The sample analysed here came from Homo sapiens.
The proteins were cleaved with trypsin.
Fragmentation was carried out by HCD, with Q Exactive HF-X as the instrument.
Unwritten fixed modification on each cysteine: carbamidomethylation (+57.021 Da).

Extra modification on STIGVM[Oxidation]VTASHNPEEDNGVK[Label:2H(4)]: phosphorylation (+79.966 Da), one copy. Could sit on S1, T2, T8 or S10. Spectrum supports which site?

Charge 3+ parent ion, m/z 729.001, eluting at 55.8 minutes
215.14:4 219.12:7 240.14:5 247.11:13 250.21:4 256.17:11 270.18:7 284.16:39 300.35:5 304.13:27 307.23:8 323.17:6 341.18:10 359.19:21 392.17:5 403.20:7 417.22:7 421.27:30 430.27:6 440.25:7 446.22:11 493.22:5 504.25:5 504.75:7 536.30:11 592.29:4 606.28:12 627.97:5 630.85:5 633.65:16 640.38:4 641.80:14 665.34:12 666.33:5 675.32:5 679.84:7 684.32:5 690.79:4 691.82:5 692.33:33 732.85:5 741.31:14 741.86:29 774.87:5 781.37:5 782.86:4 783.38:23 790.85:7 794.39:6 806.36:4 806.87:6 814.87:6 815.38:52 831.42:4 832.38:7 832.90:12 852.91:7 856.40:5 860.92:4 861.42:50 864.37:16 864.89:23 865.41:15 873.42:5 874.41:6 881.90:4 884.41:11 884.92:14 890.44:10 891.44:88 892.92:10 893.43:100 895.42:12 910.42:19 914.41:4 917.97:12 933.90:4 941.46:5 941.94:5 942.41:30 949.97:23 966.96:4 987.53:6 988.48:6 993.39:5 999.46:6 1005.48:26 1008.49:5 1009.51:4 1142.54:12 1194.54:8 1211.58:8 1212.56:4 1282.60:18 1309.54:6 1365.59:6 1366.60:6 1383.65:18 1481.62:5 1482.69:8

Putting the modification on S10 matches y12++ at 690.79 and y11+ at 1309.54; putting it on T8 does not. The fragment evidence, b4+ at 359.19, y15++ at 864.37 and y17++ at 942.41, agrees with S10 but not with T2. Looking at b4+ at 359.19, y15++ at 864.37 and y17++ at 942.41, the match is with S10, not with S1. So it is S10: STIGVM[Oxidation]VTAS[Phospho]HNPEEDNGVK[Label:2H(4)].

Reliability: confident, 99%
Assigned peaks:
y2+ +VK[Label:2H(4)]	250.21
y3+ +G	307.23
y4+ +N	421.27
y5+ +D	536.30
y6+ +E	665.34
y7+ +E	794.39
y8+ +P	891.44
y8++	446.22
y9+ +N	1005.48
y10+ +H	1142.54
y11+ +S[Phospho]	1309.54
y12++ +A	690.79
y13+ +T	1481.62
y13++	741.31
y14++ +V	790.85
y15++ +M[Oxidation]	864.37
y17++ +GV	942.41
b4+	359.19
y8-H2O+	873.42
y8-NH3+	874.41
y11-H3PO4++	606.28
y12-H3PO4+	1282.60
y12-H3PO4++	641.80
y13-H3PO4+	1383.65
y13-H3PO4++	692.33
y14-H3PO4++	741.86
y15-H3PO4++	815.38
y17-H3PO4++	893.43
y17-CH4SO++	910.42
y17-NH3++	933.90
y18-H3PO4++	949.97
b3-H2O+	284.16
b4-H2O+	341.18
b5-H2O+	440.25
internal TI	215.14
internal VM[Oxidation]-CO	219.12
internal VM[Oxidation]	247.11
internal IGV	270.18
internal GVM[Oxidation]	304.13
internal GVM[Oxidation]V	403.20
internal IGVM[Oxidation]	417.22